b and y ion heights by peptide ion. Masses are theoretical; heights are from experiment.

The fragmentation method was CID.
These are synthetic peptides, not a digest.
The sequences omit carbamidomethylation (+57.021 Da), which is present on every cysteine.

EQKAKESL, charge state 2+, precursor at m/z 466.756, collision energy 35
402.235=1.00 y7 2+
401.209=0.50 b7 2+
457.241=0.50 b4
547.309=0.50 y5

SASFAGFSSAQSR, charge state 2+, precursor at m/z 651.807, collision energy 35
839.401=1.00 y8
635.311=0.79 y6
548.279=0.51 y5
910.438=0.40 y9
572.773=0.35 y11 2+
782.379=0.29 y7
390.210=0.24 y3
464.214=0.24 b5
521.235=0.24 b6
461.247=0.22 y4
529.257=0.20 y10 2+
1041.464=0.16 b11
755.336=0.14 b8
262.151=0.11 y2
668.304=0.11 b7
842.368=0.07 b9
391.693=0.06 y7 2+
913.405=0.06 b10
1057.506=0.06 y10
1128.496=0.06 b12
1144.538=0.04 y11
393.177=0.03 b4
246.108=0.02 b3
318.159=0.02 y6 2+
608.291=0.02 y12 2+
420.204=0.01 y8 2+
455.723=0.01 y9 2+

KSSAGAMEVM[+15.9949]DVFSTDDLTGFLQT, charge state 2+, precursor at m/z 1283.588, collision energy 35
1222.544=1.00 b12
1369.613=0.90 b13
1224.059=0.83 b23 2+
1197.563=0.47 y11
1344.632=0.35 y12
861.413=0.33 b9
1103.488=0.31 b21 2+
1123.476=0.29 b11
1160.030=0.28 b22 2+
762.345=0.27 b8
1900.830=0.26 b18
1558.727=0.23 y14
1008.449=0.21 b10
1456.645=0.21 b14
1557.692=0.19 b15
633.302=0.17 b7
950.919=0.17 b18 2+
1009.484=0.17 y9
1672.719=0.16 b16
1110.531=0.15 y10
666.346=0.14 y6
1787.746=0.14 b17
1705.763=0.10 y15
779.430=0.09 y7
1001.443=0.09 b19 2+
502.262=0.08 b6
1029.953=0.08 b20 2+
1443.700=0.08 y13
894.457=0.06 y8
1804.831=0.06 y16
565.298=0.05 y5
1933.874=0.05 y17
508.277=0.03 y4
611.776=0.02 b12 2+
685.310=0.02 b13 2+
836.863=0.01 b16 2+

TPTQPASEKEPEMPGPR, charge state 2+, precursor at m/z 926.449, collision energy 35
1424.684=1.00 y13
783.382=0.91 y7
712.846=0.44 y13 2+
827.399=0.43 y15 2+
557.286=0.35 y5
1040.519=0.32 y9
1069.516=0.24 b10
713.830=0.22 b13 2+
875.925=0.21 y16 2+
912.424=0.18 y8
1256.594=0.18 y11
1295.611=0.17 b12
1169.562=0.15 y10
426.246=0.14 y4
1426.652=0.13 b13
776.875=0.10 y14 2+
1327.631=0.10 y12
428.214=0.09 b4
812.378=0.05 b8
940.473=0.04 b9
1653.790=0.04 y15
596.304=0.03 b6
628.801=0.02 y11 2+
683.336=0.02 b7
686.329=0.02 y6
1552.742=0.02 y14
664.319=0.01 y12 2+
839.393=0.01 b16 2+

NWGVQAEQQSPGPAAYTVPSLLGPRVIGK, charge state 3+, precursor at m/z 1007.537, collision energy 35
947.051=1.00 y19 2+
990.568=0.84 y20 2+
568.861=0.68 y11 2+
1282.581=0.56 b12
1360.740=0.50 y27 2+
1218.666=0.43 y24 2+
1136.715=0.39 y11
1183.147=0.35 y23 2+
1054.597=0.33 y21 2+
726.462=0.21 y7
1128.507=0.18 b10
669.441=0.16 y6
750.451=0.14 y14 2+
839.546=0.14 y8
1332.229=0.13 y26 2+
1352.696=0.11 b26 2+
358.151=0.10 b3
1041.475=0.10 b9
1118.626=0.10 y22 2+
913.416=0.09 b8
785.358=0.08 b7
870.014=0.08 y17 2+
1225.560=0.08 b11
1884.887=0.08 b18
618.395=0.07 y12 2+
457.219=0.06 b4
585.278=0.06 b5
898.525=0.06 y18 2+
952.630=0.05 y9
1235.783=0.05 y12
656.315=0.04 b6
1039.662=0.04 y10
301.130=0.03 b2
821.488=0.03 y16 2+
1336.831=0.03 y13
1450.671=0.03 b14
476.819=0.02 y9 2+
1499.894=0.02 y14
1521.708=0.02 b15
1684.771=0.02 b16
420.277=0.01 y8 2+
520.335=0.01 y10 2+
572.388=0.01 y5
1785.819=0.01 b17

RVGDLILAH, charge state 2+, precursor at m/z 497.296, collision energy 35
838.515=1.00 b8
767.477=0.35 b7
156.077=0.34 y1
654.393=0.25 b6
428.225=0.24 b4
227.114=0.17 y2
566.366=0.14 y5
340.198=0.10 y3
384.242=0.05 b7 2+
541.309=0.04 b5
837.483=0.03 y8
341.200=0.02 y6 2+
419.761=0.02 b8 2+
453.282=0.02 y4

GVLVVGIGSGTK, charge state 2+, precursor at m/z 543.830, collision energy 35
619.341=1.00 y7
718.409=0.81 y8
468.318=0.65 b5
449.235=0.50 y5
369.250=0.46 b4
638.424=0.40 b7
465.785=0.31 y10 2+
817.478=0.31 y9
525.340=0.28 b6
392.214=0.26 y4
270.181=0.25 b3
695.445=0.23 b8
562.320=0.20 y6
930.562=0.13 y10
940.546=0.12 b11
305.182=0.10 y3
782.477=0.10 b9
515.319=0.07 y11 2+
839.499=0.06 b10
248.160=0.03 y2
409.243=0.02 y9 2+
157.097=0.01 b2

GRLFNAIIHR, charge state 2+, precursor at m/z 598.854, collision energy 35
659.362=1.00 b6
772.446=0.56 b7
425.262=0.51 y3
443.269=0.23 b8 2+
538.346=0.19 y4
386.727=0.13 b7 2+
312.178=0.11 y2
885.531=0.08 b8
294.666=0.06 b5 2+
175.119=0.03 y1
330.185=0.03 b6 2+
1022.589=0.03 b9
570.343=0.01 y9 2+

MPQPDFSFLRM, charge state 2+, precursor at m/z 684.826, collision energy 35
1012.492=1.00 y8
619.305=0.45 y10 2+
653.344=0.20 y5
357.159=0.19 b3
800.412=0.15 y6
610.300=0.14 b10 2+
1140.551=0.10 y9
566.312=0.09 y4
569.239=0.07 b5
570.779=0.07 y9 2+
306.159=0.06 y2
419.243=0.06 y3
915.439=0.04 y7
1237.603=0.04 y10
229.101=0.02 b2
506.750=0.02 y8 2+
716.307=0.02 b6
950.408=0.01 b8

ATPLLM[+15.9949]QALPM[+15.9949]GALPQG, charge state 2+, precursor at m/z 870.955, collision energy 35
786.381=1.00 y8
955.528=0.62 b9
1440.759=0.36 b14
842.444=0.15 b8
301.151=0.14 y3
899.466=0.13 y9
1327.675=0.09 b13
414.235=0.05 y4
1098.561=0.04 y11
643.348=0.03 b6
1245.597=0.03 y12
771.407=0.02 b7
970.503=0.02 y10
1358.681=0.02 y13
496.313=0.01 b5